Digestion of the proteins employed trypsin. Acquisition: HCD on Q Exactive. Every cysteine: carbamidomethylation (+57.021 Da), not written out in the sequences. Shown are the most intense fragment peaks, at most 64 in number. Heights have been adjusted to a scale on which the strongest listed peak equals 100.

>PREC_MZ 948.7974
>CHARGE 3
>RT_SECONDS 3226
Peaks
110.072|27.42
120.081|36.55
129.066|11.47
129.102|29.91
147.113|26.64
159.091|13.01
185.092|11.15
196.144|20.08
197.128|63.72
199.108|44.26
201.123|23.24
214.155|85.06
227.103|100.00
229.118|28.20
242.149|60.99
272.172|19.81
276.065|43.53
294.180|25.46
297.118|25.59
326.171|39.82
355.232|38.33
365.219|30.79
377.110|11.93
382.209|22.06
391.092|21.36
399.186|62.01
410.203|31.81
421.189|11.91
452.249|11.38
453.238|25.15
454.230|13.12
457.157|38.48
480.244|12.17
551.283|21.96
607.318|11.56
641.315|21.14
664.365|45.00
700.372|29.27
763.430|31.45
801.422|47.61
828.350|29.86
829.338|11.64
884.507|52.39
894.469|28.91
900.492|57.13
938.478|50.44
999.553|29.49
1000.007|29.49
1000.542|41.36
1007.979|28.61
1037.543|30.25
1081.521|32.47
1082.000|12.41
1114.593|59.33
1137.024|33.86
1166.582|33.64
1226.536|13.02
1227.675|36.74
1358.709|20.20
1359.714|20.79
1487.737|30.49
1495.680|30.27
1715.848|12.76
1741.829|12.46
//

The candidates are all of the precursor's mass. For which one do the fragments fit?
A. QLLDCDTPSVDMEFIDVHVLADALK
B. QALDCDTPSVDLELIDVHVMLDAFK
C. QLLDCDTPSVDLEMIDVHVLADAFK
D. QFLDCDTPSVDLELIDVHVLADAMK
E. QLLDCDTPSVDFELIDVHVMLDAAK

It is C, QLLDCDTPSVDLEMIDVHVLADAFK. Matched b and y fragment ions: 5 for A, 4 for B, 17 for C, 1 for D and 5 for E.

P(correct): 0.99
Assignments: 110.072 (imm H), 120.081 (imm F), 129.102 (y1-H2O), 147.113 (y1), 185.092 (int. PS), 199.108 (int. TP), 201.123 (int. LD-CO), 214.155 (a2), 229.118 (int. LD), 242.149 (b2), 276.065 (int. DC), 294.180 (y2), 355.232 (b3), 365.219 (y3), 377.110 (int. CDT), 391.092 (int. DCD), 399.186 (int. PSVD), 452.249 (b4-H2O), 453.238 (b4-NH3), 480.244 (y4), 551.283 (y5), 641.315 (int. PSVDLE), 664.365 (y6), 763.430 (y7), 828.350 (b7-H2O), 829.338 (b7-NH3), 900.492 (y8), 999.553 (y9), 1000.007 (y18(2+)), 1082.000 (b19-H2O(2+)), 1114.593 (y10), 1226.536 (b11-H2O), 1227.675 (y11), 1358.709 (y12), 1359.714 (y12 isotope), 1487.737 (y13), 1715.848 (y15)
Likely also present: DDPEVQFSWFVDDVEVHTAQTQPR, 3+, precursor 949.10. Ions: 272.172 (y2), 457.157 (b4), 700.372 (y6), 801.422 (y7), 938.478 (y8), 1037.543 (y9), 1166.582 (y10)